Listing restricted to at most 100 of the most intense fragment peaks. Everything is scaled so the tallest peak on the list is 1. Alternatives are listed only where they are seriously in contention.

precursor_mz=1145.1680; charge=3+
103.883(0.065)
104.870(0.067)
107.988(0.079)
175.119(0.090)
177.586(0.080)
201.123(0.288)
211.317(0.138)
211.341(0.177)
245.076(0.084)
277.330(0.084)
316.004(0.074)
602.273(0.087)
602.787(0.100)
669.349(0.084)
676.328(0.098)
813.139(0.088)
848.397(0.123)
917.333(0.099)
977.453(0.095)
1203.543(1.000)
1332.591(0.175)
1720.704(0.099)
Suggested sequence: DLEDEEDAKQADGLALSGDEEPEETASADVER
Reliability: 0.90
Competing matches: none found
Modified residues: none; Chemical formula: C138H217N37O65; Theoretical neutral mass: 3432.4812 Da; Matched intensity: 68%; Cleavages seen: 8 of 31; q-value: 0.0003; Protein: DNA-directed RNA polymerase subunit beta (rpoB, P37870); Location: 1156-1187; Protein's organism: Bacillus subtilis; Observed mass: 3432.482 Da; Order not shown by the fragments: D1-A8, K9-L16, S17-E20, P22-E23, T25-A26, S27-E31
Ion assignments:
y1: 175.119
a2: 201.123
internal-ED: 245.076
y11^2+: 602.273
y6: 676.328
y8: 848.397
b8: 917.333
y9: 977.453
y11: 1203.543
y12: 1332.591
y16: 1720.704

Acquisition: Species: Bacillus subtilis subsp. subtilis str. 168. Recorded for this sample: strain: 168. The sample was digested using trypsin. The instrument used was Q Exactive.